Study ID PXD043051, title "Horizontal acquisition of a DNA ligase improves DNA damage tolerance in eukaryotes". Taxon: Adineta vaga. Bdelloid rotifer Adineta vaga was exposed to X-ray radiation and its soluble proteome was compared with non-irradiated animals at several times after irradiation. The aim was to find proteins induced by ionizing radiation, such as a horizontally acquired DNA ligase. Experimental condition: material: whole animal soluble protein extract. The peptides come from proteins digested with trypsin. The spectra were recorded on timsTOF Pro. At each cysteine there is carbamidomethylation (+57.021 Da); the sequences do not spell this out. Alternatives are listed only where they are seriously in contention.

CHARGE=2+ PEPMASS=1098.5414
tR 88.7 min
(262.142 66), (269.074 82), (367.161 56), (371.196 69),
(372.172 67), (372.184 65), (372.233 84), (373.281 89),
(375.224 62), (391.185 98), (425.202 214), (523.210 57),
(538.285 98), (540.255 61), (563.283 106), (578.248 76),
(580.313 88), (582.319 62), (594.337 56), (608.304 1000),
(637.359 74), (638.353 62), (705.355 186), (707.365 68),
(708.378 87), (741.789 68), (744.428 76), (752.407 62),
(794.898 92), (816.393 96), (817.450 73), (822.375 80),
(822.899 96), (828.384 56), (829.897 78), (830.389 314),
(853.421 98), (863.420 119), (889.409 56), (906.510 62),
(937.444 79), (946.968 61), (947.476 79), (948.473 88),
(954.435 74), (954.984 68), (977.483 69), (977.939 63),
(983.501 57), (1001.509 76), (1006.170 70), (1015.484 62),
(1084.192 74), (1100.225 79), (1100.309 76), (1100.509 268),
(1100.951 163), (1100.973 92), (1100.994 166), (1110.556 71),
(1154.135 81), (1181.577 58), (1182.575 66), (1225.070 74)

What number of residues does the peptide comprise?
A total of 18 residues.

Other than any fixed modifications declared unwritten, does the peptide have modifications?
No reportable modification.

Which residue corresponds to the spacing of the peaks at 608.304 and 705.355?
Observed 97.051, residue mass 97.053, matched to proline (P).

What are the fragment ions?
262.142 (y2 +DK) | 425.202 (y3 +Y) | 538.285 (y4 +L) | 637.359 (y5 +V) | 1110.556 (y9) | 1181.577 (y10 +A) | 794.898 (y13^2+ +PFY) | 863.420 (y14^2+ +H) | 977.483 (y16^2+ +EV) | 372.172 (b3 +LEE) | 608.304 (b5 +VH) | 705.355 (b6 +P) | 1015.484 (b8 +FY) | 829.897 (b14^2+) | 580.313 (a5) | 1182.575 (y10 isotope)

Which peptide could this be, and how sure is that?
#1 LEEVHPFYADLMNVLYDK (prob. 0.99)